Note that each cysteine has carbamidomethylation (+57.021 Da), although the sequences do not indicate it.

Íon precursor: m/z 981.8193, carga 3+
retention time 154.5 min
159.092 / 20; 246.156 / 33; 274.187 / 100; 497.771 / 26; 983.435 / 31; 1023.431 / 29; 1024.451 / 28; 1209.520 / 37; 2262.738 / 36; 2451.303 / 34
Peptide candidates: {"VGTPPVIQMAALSAALDVWDMADMADVR": "toss-up, 60%"}
Observed mass: 2942.436 Da
Ions assigned: 274.187 is y2, 1209.520 is y10, 1023.431 is y9, 159.092 is immonium W

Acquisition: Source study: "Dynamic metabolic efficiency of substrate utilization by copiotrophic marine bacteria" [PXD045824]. Organisms in this study: Alteromonas macleodii and Ruegeria pomeroyi DSS-3. Recorded for this sample: strain: DSS-3; material: cells; medium: acetate. The protease here was trypsin. MS/MS acquired on Orbitrap Fusion.